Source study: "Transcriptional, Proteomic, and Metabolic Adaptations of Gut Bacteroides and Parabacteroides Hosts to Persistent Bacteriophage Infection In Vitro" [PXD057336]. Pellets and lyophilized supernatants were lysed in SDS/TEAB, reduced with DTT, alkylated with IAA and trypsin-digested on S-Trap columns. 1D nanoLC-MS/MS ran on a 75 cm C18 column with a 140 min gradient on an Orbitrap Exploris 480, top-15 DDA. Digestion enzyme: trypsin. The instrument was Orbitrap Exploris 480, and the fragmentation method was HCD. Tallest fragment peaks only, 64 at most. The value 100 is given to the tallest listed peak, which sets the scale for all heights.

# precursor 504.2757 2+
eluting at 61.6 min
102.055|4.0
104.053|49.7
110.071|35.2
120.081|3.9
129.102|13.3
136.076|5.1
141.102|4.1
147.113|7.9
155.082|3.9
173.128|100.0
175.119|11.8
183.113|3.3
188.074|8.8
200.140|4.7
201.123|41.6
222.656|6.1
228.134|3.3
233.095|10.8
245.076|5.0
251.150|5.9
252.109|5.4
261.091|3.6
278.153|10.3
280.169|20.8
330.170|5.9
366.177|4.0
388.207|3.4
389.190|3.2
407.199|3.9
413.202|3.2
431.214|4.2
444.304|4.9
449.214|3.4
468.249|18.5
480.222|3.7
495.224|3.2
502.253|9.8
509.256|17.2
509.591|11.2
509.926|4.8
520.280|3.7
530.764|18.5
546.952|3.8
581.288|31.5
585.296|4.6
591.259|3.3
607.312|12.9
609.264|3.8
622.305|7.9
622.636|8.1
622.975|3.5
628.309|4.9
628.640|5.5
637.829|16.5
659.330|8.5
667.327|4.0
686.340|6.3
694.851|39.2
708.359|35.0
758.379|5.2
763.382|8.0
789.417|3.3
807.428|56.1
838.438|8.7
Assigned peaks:
- y1, 147.113
- y2, 278.153
- y3, 407.199
- y4, 520.280
- y5, 607.312
- y6, 708.359
- y7, 807.428
- b2, 201.123
- y1-H2O, 129.102
- y3-H2O, 389.190
- y7-H2O, 789.417
- b2-H2O, 183.113
- a2, 173.128
- int(EM-CO), 233.095
- int(EM), 261.091
- int(TSLE), 431.214
- immonium E, 102.055
- immonium M, 104.053
Proposed peptide: SIVTSLEMK
Est. probability: 0.99
Monoisotopic mass: 1006.5369 Da; Precursor mass error: -0.0 ppm; Bonds covered: 7 of 8; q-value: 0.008